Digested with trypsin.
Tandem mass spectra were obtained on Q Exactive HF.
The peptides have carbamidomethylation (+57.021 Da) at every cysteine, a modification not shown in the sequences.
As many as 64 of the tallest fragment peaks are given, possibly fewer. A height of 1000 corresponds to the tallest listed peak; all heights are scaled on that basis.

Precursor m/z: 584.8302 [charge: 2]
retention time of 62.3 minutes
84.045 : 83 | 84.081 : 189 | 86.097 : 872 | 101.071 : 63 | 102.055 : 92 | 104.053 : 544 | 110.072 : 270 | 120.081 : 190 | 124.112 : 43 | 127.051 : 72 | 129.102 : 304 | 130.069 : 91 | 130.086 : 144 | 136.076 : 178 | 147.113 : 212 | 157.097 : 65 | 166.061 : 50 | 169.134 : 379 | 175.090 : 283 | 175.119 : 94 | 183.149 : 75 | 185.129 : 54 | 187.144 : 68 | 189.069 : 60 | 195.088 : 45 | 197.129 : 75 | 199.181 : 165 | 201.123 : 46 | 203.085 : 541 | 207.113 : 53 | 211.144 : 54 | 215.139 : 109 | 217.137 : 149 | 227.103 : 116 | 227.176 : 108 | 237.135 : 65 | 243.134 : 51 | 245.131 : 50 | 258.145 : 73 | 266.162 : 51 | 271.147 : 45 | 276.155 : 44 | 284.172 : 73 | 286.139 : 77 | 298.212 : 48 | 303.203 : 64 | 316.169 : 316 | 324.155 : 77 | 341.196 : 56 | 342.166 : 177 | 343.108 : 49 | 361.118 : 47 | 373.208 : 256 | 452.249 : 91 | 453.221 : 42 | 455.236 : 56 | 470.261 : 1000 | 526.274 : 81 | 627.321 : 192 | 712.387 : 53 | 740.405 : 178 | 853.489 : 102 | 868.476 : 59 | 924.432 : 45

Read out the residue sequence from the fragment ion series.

Precursor m/z 584.8302 at 2+ works out to 1167.646 Da neutral mass.

y ions: C-terminus first, starting mass water plus a proton (19.018):
y1 147.113: +128.095 = K
y2 284.172: +137.059 = H
y3 341.196: +57.024 = G
y4 455.236: +114.040 = N
y5 526.274: +71.038 = A
y6 627.321: +101.047 = T
y7 740.405: +113.084 = L/I
y8 853.489: +113.084 = L/I
Last y -> MH+ (whole peptide): 315.16 = a gap, left open

Start at 1.007 (a proton) and follow the b series from the N-terminus:
b2 203.085: +202.078 = maybe A + M, or D + S, or T + T; order not shown
b3 316.169: +113.084 = L/I

Combined: <202.078>LLLTANGHK. These steps give only the mass of each gap. L stands for leucine or isoleucine, which have the same mass.

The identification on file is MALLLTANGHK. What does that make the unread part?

- MA: calculated 202.078, observed 202.078
The whole peptide comes to 1167.643 Da, against 1167.646 measured.

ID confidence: 99%
Interpreted peaks: immonium K-NH3 = 84.081 | immonium L/I = 86.097 | immonium M = 104.053 | immonium H = 110.072 | y1-H2O = 129.102 | y1-NH3 = 130.086 | y1 = 147.113 | a2 = 175.090 | int(AL) = 185.129 | int(LT-CO) = 187.144 | int(GH) = 195.088 | int(LT-H2O) = 197.129 | int(LL-CO) = 199.181 | b2 = 203.085 | int(LT) = 215.139 | int(LL) = 227.176 | y2-H2O = 266.162 | y2 = 284.172 | int(ALL) = 298.212 | b3 = 316.169 | y3 = 341.196 | y4 = 455.236 | y5 = 526.274 | y6 = 627.321 | y7 = 740.405 | y8 = 853.489